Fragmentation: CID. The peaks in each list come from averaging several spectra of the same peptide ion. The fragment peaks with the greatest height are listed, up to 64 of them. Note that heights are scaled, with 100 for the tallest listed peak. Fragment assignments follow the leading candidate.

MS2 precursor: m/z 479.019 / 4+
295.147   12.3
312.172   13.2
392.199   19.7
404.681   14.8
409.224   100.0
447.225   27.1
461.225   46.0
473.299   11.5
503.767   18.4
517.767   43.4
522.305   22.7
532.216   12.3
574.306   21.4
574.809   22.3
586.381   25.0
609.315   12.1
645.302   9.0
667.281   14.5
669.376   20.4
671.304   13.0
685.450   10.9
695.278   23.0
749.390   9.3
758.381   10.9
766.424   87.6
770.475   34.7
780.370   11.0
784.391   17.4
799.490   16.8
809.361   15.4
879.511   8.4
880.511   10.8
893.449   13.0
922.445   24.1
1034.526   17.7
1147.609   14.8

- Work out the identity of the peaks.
  m/z 295.147: y2-NH3
m/z 312.172: y2
m/z 392.199: y3-NH3
m/z 409.224: y3
m/z 461.225: b7²⁺
m/z 517.767: b8²⁺
m/z 522.305: y4
m/z 532.216: int(HQEH)
m/z 574.306: b9²⁺
m/z 574.809: b9²⁺ isotope
m/z 669.376: y5
m/z 749.390: y6-NH3
m/z 766.424: y6
m/z 784.391: b6
m/z 879.511: y7
m/z 1034.526: b8
m/z 1147.609: b9

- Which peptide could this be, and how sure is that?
  ILYHQEHLIPFIPHR (confidence 0.99)

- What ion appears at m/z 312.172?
  It is y2 at m/z 312.172: the last 2 residues (HR), charge 1+.

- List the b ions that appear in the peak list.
  b6, b7, b8 and b9.

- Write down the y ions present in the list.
  y2, y3, y4, y5, y6 and y7.